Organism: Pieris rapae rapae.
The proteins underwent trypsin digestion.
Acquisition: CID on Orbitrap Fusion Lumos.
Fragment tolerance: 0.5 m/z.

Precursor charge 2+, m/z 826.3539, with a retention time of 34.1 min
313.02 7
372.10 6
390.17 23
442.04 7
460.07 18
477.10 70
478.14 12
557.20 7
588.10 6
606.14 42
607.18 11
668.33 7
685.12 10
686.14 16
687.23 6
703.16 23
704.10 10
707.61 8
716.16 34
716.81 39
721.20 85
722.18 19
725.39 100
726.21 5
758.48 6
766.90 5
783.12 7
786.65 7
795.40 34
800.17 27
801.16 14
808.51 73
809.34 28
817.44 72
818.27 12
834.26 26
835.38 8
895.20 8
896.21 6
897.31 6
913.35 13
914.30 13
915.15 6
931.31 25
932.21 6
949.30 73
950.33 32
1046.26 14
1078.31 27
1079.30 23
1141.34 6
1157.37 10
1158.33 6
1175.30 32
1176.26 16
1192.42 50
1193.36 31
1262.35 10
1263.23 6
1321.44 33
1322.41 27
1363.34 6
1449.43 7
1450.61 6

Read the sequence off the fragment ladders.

With m/z 826.3539 and charge 2+, the precursor has a neutral mass of 1650.693 Da.

y ladder, read from the C-terminal end, beginning with water plus a proton (19.018):
y 390.17: +371.15 = residues left unassigned
y 477.10: +86.93 = S
y 606.14: +129.04 = E
y 721.20: +115.06 = D
y 834.26: +113.06 = L/I
y 949.30: +115.04 = D
y 1078.31: +129.01 = E
y 1192.42: +114.11 = N
y 1321.44: +129.02 = E
What remains between the final y ion and the whole peptide (MH+)? 330.26 = residues left unassigned

b series | from N-terminus | start H+ (1.007):
b 460.07: +459.06 = residues left unassigned
b 703.16: +243.09 = possibly D + K/Q, or E + N, or G + W, or R + S
b 931.31: +228.15 = possibly D + L/I, or E + V, or M + P, or N + N
b 1046.26: +114.95 = D
b 1175.30: +129.04 = E
b 1262.35: +87.05 = S
b 1363.34: +100.99 = T
(MH+ - H2O) less the final b ion: 270.35 = possibly N + R

So far the sequence reads <gap 330.26>ENEDLDEST<gap 270.35>, with masses in place of the unread parts. Mass does not tell L from I, so L stands for either.

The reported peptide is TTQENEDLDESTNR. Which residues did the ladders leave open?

- TTQ: calculated 330.154, observed 330.26
- NR: calculated 270.144, observed 270.35
The peptide's calculated mass is 1650.697 Da.

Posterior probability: 99%
Annotation: 313.02 b3-H2O+ | 372.10 y3-H2O+ | 390.17 y3+ | 442.04 b4-H2O+ | 460.07 b4+ | 477.10 y4+ | 478.14 y4+ isotope | 557.20 b5-NH3+ | 606.14 y5+ | 607.18 y5+ isotope | 685.12 b6-H2O+ | 686.14 b6-NH3+ | 687.23 b6-NH3+ isotope | 703.16 b6+ | 704.10 b6+ isotope | 721.20 y6+ | 722.18 y6+ isotope | 725.39 y12++ | 766.90 y13-H2O++ | 800.17 b7-H2O+ | 817.44 precursor-H2O++ | 834.26 y7+ | 835.38 y7+ isotope | 913.35 b8-H2O+ | 931.31 b8+ | 949.30 y8+ | 950.33 y8+ isotope | 1046.26 b9+ | 1078.31 y9+ | 1079.30 y9+ isotope | 1157.37 b10-H2O+ | 1175.30 b10+ | 1176.26 b10+ isotope | 1192.42 y10+ | 1193.36 y10+ isotope | 1262.35 b11+ | 1263.23 b11+ isotope | 1321.44 y11+ | 1322.41 y11+ isotope | 1363.34 b12+